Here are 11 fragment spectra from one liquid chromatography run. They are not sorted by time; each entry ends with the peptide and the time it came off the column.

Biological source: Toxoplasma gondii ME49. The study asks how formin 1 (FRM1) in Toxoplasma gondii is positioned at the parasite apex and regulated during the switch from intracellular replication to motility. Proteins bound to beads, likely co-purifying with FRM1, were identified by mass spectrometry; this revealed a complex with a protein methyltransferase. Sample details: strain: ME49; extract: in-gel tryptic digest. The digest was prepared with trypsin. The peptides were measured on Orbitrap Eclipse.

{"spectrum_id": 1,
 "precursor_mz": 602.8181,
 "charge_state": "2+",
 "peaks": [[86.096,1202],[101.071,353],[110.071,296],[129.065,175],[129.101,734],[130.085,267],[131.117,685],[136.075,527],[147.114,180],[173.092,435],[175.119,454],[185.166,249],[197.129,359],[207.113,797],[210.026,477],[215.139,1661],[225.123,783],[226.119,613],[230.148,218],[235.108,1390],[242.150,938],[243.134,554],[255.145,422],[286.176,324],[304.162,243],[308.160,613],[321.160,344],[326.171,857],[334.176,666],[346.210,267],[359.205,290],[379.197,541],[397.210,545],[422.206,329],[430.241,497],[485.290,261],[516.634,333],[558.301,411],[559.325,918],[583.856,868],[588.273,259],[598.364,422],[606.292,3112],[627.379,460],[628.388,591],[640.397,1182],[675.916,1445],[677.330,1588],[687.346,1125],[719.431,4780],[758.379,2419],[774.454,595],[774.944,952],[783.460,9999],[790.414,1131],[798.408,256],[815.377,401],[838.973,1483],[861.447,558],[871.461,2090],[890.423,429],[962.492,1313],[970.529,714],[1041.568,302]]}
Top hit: YAVLAEQAPSR
How sure: 99%
Ion assignments: 86.096 = imm L/I, 101.071 = imm Q, 136.075 = imm Y, 175.119 = y(1)+, 207.113 = a(2)+, 235.108 = b(2)+, 334.176 = b(3)+, 359.205 = y(3)+, 430.241 = y(4)+, 558.301 = y(5)+, 687.346 = y(6)+, 758.379 = y(7)+, 871.461 = y(8)+, 970.529 = y(9)+, 1041.568 = y(10)+
tR = 37.0 min

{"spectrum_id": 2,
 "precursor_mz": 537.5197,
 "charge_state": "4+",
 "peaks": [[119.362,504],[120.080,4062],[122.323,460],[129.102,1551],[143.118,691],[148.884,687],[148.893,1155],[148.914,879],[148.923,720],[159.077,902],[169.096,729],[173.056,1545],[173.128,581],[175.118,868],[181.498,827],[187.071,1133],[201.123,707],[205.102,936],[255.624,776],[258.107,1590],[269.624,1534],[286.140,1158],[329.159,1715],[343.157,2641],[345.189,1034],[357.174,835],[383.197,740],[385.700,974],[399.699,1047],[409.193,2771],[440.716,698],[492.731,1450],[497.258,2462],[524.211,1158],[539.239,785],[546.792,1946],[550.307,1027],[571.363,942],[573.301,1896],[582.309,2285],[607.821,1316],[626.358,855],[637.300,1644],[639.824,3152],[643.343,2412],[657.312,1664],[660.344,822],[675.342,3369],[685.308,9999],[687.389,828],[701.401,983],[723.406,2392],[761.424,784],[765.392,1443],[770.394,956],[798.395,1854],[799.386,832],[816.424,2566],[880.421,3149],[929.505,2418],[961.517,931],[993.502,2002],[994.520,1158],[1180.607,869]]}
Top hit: RHDEFLADAVIDKLDSM(+15.99)R
How sure: 99%
Ion assignments: 120.080 = imm F, 159.077 = internal-AD-CO, 175.118 = y(1)+, 187.071 = internal-AD, 205.102 = b(3)++, 258.107 = internal-ADA, 269.624 = b(4)++, 286.140 = internal-DAV, 343.157 = b(5)++, 345.189 = y(3)-CH4SO+, 383.197 = y(6)++, 399.699 = b(6)++, 409.193 = b(3)+, 440.716 = y(7)++, 492.731 = b(8)++, 497.258 = y(8)++, 524.211 = y(4)+, 546.792 = y(9)++, 550.307 = y(10)-CH4SO++, 573.301 = y(10)-H2O++, 582.309 = y(10)++, 607.821 = y(11)-CH4SO++, 637.300 = y(5)+, 639.824 = y(11)++, 643.343 = y(12)-CH4SO++, 657.312 = a(5)+, 675.342 = y(12)++, 685.308 = b(5)+, 701.401 = y(6)-CH4SO+, 765.392 = y(6)+, 770.394 = a(6)+, 798.395 = b(6)+, 816.424 = y(7)-CH4SO+, 880.421 = y(7)+, 929.505 = y(8)-CH4SO+, 993.502 = y(8)+
tR = 75.3 min

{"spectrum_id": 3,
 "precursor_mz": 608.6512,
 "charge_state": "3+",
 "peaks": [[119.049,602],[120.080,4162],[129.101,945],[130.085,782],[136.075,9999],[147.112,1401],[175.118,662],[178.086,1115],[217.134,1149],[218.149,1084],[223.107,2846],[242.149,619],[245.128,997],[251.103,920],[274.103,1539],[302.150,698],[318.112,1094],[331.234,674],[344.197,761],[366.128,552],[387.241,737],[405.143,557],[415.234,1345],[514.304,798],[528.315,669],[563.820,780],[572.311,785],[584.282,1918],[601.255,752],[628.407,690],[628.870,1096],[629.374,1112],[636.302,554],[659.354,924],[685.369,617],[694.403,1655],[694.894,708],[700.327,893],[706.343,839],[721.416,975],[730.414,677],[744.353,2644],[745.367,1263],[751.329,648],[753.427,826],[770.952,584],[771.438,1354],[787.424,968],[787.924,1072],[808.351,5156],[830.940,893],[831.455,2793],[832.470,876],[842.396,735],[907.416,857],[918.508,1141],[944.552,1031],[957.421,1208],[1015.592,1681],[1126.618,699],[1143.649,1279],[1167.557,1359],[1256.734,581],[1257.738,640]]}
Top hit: YSDAMLQALHSYLLAK
How sure: 99%
Ion assignments: 129.101 = y(1)-H2O+, 130.085 = y(1)-NH3+, 136.075 = imm Y, 147.112 = y(1)+, 218.149 = y(2)+, 223.107 = a(2)+, 251.103 = b(2)+, 274.103 = internal-SDA, 318.112 = internal-DAM, 331.234 = y(3)+, 366.128 = b(3)+, 405.143 = internal-SDAM, 563.820 = y(10)-NH3++, 628.870 = y(11)++, 629.374 = y(11)++ iso1, 787.424 = y(14)++, 787.924 = y(14)++ iso1, 830.940 = y(15)++, 944.552 = y(8)+, 1015.592 = y(9)+, 1126.618 = y(10)-NH3+, 1143.649 = y(10)+, 1256.734 = y(11)+, 1257.738 = y(11)+ iso1
Likely also present: VPFVAISGFVGDNM(+15.99)VEK [z=3] - 344.197 = b(3)+, 514.304 = b(5)+, 636.302 = y(5)+, 751.329 = y(6)+, 771.438 = b(8)+, 808.351 = y(7)+, 907.416 = y(8)+, 918.508 = b(9)+
tR = 92.9 min

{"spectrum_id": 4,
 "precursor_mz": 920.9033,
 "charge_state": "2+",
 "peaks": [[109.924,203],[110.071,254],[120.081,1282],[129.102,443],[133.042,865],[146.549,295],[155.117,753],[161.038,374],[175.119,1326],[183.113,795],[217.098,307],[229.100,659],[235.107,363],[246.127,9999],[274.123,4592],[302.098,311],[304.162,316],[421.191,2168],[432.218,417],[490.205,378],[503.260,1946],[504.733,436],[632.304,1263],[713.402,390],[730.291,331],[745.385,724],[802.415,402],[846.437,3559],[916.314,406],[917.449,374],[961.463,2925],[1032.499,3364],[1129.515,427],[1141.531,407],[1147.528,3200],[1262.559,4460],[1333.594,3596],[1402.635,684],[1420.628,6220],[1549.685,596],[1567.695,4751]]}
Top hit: C(+57.02)LFSADDADTLEAQER
How sure: 99%
Ion assignments: 120.081 = imm F, 133.042 = a(1)+, 175.119 = y(1)+, 217.098 = internal-FS-H2O, 235.107 = internal-FS, 246.127 = a(2)+, 274.123 = b(2)+, 302.098 = internal-ADD, 304.162 = y(2)+, 421.191 = b(3)+, 432.218 = y(3)+, 503.260 = y(4)+, 632.304 = y(5)+, 745.385 = y(6)+, 846.437 = y(7)+, 961.463 = y(8)+, 1032.499 = y(9)+, 1129.515 = y(10)-H2O+, 1147.528 = y(10)+, 1262.559 = y(11)+, 1333.594 = y(12)+, 1420.628 = y(13)+, 1549.685 = y(14)-H2O+, 1567.695 = y(14)+
tR = 69.3 min

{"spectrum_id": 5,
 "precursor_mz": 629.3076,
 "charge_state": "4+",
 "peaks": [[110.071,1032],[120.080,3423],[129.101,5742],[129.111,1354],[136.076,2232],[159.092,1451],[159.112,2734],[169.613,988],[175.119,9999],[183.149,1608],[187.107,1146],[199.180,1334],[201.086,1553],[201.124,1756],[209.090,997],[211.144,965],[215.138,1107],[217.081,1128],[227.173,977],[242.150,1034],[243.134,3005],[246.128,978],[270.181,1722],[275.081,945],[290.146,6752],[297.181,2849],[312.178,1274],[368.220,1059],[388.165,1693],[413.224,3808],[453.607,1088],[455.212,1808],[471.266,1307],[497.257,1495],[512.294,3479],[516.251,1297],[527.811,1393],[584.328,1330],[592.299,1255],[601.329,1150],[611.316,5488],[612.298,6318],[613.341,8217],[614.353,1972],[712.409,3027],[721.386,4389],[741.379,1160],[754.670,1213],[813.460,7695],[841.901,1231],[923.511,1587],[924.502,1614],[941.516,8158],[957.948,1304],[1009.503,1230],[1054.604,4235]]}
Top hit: GVLENAEDNMNC(+57.02)LLQTVTVTHR
How sure: 99%
Ion assignments: 110.071 = imm H, 129.101 = a(2)+, 175.119 = y(1)+, 199.180 = internal-LL-CO, 201.086 = internal-AE, 201.124 = internal-TV, 215.138 = internal-LE-CO, 227.173 = internal-LL, 242.150 = internal-LQ, 243.134 = internal-LE, 270.181 = b(3)+, 275.081 = internal-NC(+57.02), 312.178 = y(2)+, 388.165 = internal-NC(+57.02)L, 413.224 = y(3)+, 471.266 = y(8)++, 512.294 = y(4)+, 613.341 = y(5)+, 712.409 = y(6)+, 721.386 = y(12)++, 813.460 = y(7)+, 923.511 = y(8)-H2O+, 941.516 = y(8)+, 1054.604 = y(9)+
tR = 101.2 min

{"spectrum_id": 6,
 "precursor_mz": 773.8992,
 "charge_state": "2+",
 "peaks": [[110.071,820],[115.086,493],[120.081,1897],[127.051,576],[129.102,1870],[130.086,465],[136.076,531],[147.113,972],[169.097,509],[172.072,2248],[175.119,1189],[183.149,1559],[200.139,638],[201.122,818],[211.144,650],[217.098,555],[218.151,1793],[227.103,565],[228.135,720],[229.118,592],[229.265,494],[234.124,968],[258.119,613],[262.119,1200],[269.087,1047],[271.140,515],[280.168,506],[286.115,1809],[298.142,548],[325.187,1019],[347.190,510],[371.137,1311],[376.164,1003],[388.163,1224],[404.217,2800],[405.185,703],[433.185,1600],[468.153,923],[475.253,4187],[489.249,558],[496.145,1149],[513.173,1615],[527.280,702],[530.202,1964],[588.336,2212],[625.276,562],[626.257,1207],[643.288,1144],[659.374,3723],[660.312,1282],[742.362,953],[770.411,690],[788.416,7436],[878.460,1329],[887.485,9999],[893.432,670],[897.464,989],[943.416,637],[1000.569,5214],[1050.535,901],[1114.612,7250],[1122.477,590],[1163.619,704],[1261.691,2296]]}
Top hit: GNNFNLVEAIAGEAK
How sure: 99%
Ion assignments: 120.081 = imm F, 129.102 = y(1)-H2O+, 130.086 = y(1)-NH3+, 147.113 = y(1)+, 172.072 = b(2)+, 200.139 = y(2)-H2O+, 201.122 = y(2)-NH3+, 218.151 = y(2)+, 228.135 = internal-NL, 229.118 = internal-VE, 234.124 = internal-NF-CO, 258.119 = a(3)+, 262.119 = internal-NF, 269.087 = b(3)-NH3+, 286.115 = b(3)+, 347.190 = y(3)+, 376.164 = internal-NNF, 404.217 = y(4)+, 433.185 = b(4)+, 475.253 = y(5)+, 489.249 = internal-NFNL, 530.202 = b(5)-NH3+, 588.336 = y(6)+, 643.288 = b(6)-NH3+, 659.374 = y(7)+, 660.312 = b(6)+, 770.411 = y(8)-H2O+, 788.416 = y(8)+, 887.485 = y(9)+, 1000.569 = y(10)+, 1114.612 = y(11)+, 1261.691 = y(12)+
tR = 88.1 min

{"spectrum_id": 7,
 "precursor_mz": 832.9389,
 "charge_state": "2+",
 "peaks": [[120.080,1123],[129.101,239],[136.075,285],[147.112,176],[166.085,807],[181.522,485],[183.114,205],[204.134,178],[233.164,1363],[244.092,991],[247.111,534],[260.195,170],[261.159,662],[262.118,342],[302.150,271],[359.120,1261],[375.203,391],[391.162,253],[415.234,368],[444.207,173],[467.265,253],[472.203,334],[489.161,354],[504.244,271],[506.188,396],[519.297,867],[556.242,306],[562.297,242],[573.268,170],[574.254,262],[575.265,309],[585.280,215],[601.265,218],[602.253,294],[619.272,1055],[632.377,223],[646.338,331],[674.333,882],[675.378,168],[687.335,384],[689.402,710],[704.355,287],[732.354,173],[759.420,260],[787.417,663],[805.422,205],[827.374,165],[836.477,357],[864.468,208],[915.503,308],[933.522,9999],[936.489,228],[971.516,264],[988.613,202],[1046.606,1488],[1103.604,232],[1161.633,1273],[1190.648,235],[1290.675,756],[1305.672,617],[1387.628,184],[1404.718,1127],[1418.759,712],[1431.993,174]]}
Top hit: LFNEDIPFGLC(+57.02)VLK
How sure: 99%
Ion assignments: 120.080 = imm F, 129.101 = y(1)-H2O+, 147.112 = y(1)+, 233.164 = a(2)+, 244.092 = internal-NE, 260.195 = y(2)+, 261.159 = b(2)+, 262.118 = internal-FN, 302.150 = internal-PFG, 359.120 = internal-NED, 375.203 = b(3)+, 391.162 = internal-FNE, 415.234 = internal-IPFG, 467.265 = y(8)++, 472.203 = internal-NEDI, 504.244 = b(4)+, 506.188 = internal-FNED, 519.297 = y(4)+, 575.265 = internal-PFGLC(+57.02), 601.265 = b(5)-H2O+, 602.253 = b(5)-NH3+, 619.272 = b(5)+, 632.377 = y(5)+, 674.333 = internal-PFGLC(+57.02)V, 689.402 = y(6)+, 732.354 = b(6)+, 836.477 = y(7)+, 933.522 = y(8)+, 1046.606 = y(9)+, 1161.633 = y(10)+, 1290.675 = y(11)+, 1404.718 = y(12)+
tR = 106.1 min

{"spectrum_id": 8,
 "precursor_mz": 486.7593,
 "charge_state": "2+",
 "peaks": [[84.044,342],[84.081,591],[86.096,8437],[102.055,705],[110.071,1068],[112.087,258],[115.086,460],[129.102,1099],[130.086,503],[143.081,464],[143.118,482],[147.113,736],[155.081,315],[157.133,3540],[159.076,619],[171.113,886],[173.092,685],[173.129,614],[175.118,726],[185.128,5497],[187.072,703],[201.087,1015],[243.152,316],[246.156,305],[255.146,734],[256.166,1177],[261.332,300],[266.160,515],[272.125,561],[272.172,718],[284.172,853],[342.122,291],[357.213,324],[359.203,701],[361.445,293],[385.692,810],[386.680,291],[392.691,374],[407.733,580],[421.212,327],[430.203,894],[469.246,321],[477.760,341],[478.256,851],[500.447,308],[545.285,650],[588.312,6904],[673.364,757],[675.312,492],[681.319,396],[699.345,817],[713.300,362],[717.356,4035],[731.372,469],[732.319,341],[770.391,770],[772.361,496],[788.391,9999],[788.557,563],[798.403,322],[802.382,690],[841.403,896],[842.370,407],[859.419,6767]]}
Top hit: LAAETGASPR
How sure: 99%
Ion assignments: 84.044 = imm E-H2O, 86.096 = imm L/I, 102.055 = imm E, 112.087 = imm R-NH3, 115.086 = internal-AA-CO, 143.081 = internal-AA, 157.133 = a(2)+, 159.076 = internal-TG, 173.092 = internal-AE-CO, 175.118 = y(1)+, 185.128 = b(2)+, 201.087 = internal-AE, 255.146 = y(2)-NH3+, 256.166 = b(3)+, 272.125 = internal-AAE, 272.172 = y(2)+, 359.203 = y(3)+, 385.692 = y(8)-H2O++, 421.212 = y(9)-H2O++, 469.246 = y(5)-H2O+, 477.760 = parent-H2O++, 588.312 = y(6)+, 699.345 = y(7)-H2O+, 717.356 = y(7)+, 770.391 = y(8)-H2O+, 788.391 = y(8)+, 798.403 = b(9)+, 841.403 = y(9)-H2O+, 859.419 = y(9)+
tR = 14.3 min

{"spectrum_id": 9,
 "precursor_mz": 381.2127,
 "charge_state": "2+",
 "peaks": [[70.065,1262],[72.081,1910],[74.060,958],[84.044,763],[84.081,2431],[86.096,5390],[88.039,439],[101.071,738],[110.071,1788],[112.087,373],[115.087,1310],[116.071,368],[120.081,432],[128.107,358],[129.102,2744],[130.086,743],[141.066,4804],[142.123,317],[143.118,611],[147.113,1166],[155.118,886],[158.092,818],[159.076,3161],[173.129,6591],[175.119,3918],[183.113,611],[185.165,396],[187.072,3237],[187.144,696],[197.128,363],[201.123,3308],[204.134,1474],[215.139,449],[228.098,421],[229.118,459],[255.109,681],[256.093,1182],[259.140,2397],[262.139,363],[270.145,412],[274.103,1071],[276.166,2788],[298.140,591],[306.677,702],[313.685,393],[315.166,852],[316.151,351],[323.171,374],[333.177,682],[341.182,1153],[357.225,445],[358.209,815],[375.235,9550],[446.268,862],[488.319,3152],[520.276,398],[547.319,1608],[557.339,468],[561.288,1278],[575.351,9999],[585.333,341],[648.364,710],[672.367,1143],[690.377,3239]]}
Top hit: ADSLVTR
How sure: 99%
Ion assignments: 72.081 = imm V, 74.060 = imm T, 86.096 = imm L/I, 88.039 = imm D, 112.087 = imm R-NH3, 158.092 = y(1)-NH3+, 159.076 = a(2)+, 173.129 = internal-SL-CO, 175.119 = y(1)+, 183.113 = internal-SL-H2O, 187.072 = b(2)+, 201.123 = internal-SL, 256.093 = b(3)-H2O+, 259.140 = y(2)-NH3+, 274.103 = b(3)+, 276.166 = y(2)+, 298.140 = internal-DSL-H2O, 316.151 = internal-DSL, 357.225 = y(3)-H2O+, 358.209 = y(3)-NH3+, 375.235 = y(3)+, 488.319 = y(4)+, 557.339 = y(5)-H2O+, 575.351 = y(5)+, 672.367 = y(6)-H2O+, 690.377 = y(6)+
tR = 15.2 min

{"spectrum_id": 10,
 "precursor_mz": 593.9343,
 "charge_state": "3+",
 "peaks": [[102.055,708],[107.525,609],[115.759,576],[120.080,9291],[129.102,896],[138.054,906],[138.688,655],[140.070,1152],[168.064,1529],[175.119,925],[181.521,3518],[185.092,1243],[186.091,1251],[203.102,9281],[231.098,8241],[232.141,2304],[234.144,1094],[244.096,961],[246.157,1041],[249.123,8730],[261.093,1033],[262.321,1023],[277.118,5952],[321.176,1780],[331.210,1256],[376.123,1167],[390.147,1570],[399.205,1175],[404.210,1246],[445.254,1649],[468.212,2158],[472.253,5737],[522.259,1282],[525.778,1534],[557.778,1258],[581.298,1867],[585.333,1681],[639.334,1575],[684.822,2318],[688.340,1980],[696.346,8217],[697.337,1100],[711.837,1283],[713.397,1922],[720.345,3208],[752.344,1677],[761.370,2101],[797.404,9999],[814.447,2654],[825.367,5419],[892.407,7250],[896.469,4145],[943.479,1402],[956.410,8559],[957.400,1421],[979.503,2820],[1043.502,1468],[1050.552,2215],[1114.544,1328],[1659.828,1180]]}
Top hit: FEAGNM(+15.99)AM(+15.99)VTGGHNVGR
How sure: 99%
Ion assignments: 102.055 = imm E, 120.080 = imm F, 175.119 = y(1)+, 232.141 = y(2)+, 249.123 = a(2)+, 277.118 = b(2)+, 331.210 = y(3)+, 390.147 = internal-AGNM(+15.99), 399.205 = y(8)++, 445.254 = y(4)+, 522.259 = y(10)++, 525.778 = y(11)-CH4SO++, 557.778 = y(11)++, 639.334 = y(6)+, 720.345 = y(15)-CH4SO++, 752.344 = y(15)++, 797.404 = y(8)+, 896.469 = y(9)+, 979.503 = y(10)-CH4SO+, 1043.502 = y(10)+, 1050.552 = y(11)-CH4SO+, 1114.544 = y(11)+
tR = 22.7 min

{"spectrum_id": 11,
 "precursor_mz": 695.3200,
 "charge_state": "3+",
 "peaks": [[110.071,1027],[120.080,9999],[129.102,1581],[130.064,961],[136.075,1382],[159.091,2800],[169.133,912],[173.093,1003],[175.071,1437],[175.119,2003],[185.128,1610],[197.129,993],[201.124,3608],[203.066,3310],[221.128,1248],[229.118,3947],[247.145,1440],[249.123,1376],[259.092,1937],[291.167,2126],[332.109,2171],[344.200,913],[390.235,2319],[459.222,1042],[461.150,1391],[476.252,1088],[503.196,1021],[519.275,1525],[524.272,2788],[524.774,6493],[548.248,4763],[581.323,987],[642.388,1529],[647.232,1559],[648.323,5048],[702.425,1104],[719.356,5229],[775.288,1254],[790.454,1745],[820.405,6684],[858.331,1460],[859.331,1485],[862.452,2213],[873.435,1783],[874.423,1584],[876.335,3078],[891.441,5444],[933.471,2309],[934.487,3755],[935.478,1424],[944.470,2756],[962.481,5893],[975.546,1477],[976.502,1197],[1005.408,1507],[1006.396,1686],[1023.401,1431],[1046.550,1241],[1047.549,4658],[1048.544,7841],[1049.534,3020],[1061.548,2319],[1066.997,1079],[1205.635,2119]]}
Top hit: SDEEWQTFVAATAEEVGSK
How sure: 99%
Ion assignments: 120.080 = imm F, 129.102 = y(1)-H2O+, 159.091 = imm W, 173.093 = internal-AT, 175.071 = a(2)+, 201.124 = internal-EV-CO, 203.066 = b(2)+, 221.128 = internal-TF-CO, 229.118 = internal-EV, 247.145 = internal-FV, 249.123 = internal-TF, 259.092 = internal-EE, 291.167 = y(3)+, 332.109 = b(3)+, 390.235 = y(4)+, 461.150 = b(4)+, 476.252 = internal-QTFV, 519.275 = y(5)+, 647.232 = b(5)+, 648.323 = y(6)+, 719.356 = y(7)+, 775.288 = b(6)+, 820.405 = y(8)+, 858.331 = b(7)-H2O+, 859.331 = b(7)-H2O+ iso1, 873.435 = y(9)-H2O+, 874.423 = y(9)-NH3+, 876.335 = b(7)+, 891.441 = y(9)+, 944.470 = y(10)-H2O+, 962.481 = y(10)+, 1023.401 = b(8)+, 1061.548 = y(11)+
tR = 96.7 min